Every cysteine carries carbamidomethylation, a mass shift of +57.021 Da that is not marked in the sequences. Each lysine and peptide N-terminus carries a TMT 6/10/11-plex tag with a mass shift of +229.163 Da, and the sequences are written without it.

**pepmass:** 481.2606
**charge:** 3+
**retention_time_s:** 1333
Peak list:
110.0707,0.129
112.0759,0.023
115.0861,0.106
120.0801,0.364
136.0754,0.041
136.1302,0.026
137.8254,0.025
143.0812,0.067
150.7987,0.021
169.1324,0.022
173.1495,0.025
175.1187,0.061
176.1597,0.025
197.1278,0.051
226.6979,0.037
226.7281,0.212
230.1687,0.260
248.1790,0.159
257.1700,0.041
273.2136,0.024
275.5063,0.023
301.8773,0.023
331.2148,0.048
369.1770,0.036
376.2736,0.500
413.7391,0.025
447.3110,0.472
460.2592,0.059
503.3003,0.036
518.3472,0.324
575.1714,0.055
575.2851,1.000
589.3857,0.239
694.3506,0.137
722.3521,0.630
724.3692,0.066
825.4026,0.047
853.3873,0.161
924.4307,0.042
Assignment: TEDFMAAAK
Est. probability: 99%
Mods: only the fixed ones
Intensity explained: 79%
Backbone bonds with an ion: 8 of 8
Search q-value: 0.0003
Precursor neutral mass: 1440.760 Da
Order not fixed by the main ion series: none
Fragment assignments: 115.0861 [AA-28 internal], 120.0801 [imm F], 143.0812 [AA internal], 230.1687 [intact tag], 331.2148 [b1], 376.2736 [y1], 447.3110 [y2], 460.2592 [b2], 518.3472 [y3], 575.2851 [b3], 589.3857 [y4], 694.3506 [a4], 722.3521 [b4], 825.4026 [a5], 853.3873 [b5], 924.4307 [b6]

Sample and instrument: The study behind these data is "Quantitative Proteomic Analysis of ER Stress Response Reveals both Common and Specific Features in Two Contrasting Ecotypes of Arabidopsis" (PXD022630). The sample was prepared from Arabidopsis thaliana. Sample details: material: whole seedlings. The peptides come from proteins digested with trypsin. MS instrument: Q Exactive | fragmentation: HCD.